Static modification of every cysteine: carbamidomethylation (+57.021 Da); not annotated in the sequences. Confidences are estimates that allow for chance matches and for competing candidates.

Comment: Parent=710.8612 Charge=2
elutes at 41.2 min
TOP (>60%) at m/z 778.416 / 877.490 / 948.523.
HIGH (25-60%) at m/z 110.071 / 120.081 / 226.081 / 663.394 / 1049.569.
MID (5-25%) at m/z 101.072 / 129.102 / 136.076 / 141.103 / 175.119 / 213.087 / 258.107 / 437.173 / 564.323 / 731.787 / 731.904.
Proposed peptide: ENQTAVDVFK[+114.0429]R
Estimated confidence: 99%
Other candidates: none found
PTMs: a diglycine remnant of ubiquitin on K10
Elemental formula: C60H97N19O21
Precursor mass error: -2.0 ppm
Share of listed intensity explained: 71%
Organism: Mus musculus
Residues the ladder does not order: E1-Q3, F9-K10
Annotated peaks:
  175.12 y(1)+
  564.32 y(3)+
  663.39 y(4)+
  778.42 y(5)+
  877.49 y(6)+
  948.52 y(7)+
  1049.57 y(8)+
  226.08 b(2)-H2O+
  101.07 imm. Q
  120.08 imm. F

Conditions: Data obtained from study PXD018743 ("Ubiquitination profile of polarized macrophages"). Sample: Mus musculus. Sample details: material: macrophages; treatment: vehicle (PBS); extract: K-ε-GG ubiquitin remnant peptide enrichment. Protein digestion was performed with trypsin. The mass spectrometer used was Q Exactive, with HCD as the fragmentation method.